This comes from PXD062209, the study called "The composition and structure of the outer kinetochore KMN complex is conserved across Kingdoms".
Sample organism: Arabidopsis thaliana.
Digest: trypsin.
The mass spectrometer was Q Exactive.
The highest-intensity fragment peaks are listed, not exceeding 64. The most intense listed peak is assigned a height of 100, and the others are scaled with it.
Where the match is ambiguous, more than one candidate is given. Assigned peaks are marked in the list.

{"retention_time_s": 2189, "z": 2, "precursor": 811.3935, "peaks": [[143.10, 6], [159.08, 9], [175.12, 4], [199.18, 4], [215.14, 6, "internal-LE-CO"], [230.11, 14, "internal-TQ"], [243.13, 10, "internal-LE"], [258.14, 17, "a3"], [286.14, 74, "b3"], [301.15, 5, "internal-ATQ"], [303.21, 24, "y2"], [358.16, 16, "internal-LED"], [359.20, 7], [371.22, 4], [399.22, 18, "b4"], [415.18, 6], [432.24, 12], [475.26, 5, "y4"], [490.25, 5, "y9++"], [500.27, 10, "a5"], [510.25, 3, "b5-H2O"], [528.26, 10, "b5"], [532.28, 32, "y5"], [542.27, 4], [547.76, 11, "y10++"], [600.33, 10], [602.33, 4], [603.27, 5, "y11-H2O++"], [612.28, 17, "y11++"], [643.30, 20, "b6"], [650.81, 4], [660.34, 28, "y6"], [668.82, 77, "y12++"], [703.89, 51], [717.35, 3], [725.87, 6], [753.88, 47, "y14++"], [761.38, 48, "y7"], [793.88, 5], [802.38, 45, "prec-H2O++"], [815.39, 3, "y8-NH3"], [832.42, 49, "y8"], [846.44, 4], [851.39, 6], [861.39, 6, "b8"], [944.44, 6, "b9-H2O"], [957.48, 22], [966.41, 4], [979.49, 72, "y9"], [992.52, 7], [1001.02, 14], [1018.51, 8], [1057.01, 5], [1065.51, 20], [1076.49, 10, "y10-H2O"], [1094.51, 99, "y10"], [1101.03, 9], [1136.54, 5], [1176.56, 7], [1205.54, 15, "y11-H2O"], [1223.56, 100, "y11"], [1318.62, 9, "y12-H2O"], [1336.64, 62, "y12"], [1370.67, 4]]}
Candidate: DGILEDFATQGGDRK
Confidence in the match: very high, 99%
Mods: none; Elemental formula: C68H108N20O26; Mass error: -1.2 ppm; Explained intensity: 79%; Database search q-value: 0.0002; Precursor neutral mass: 1620.772 Da; Residues whose order the peaks leave open: G2-I3, G12-D13, R14-K15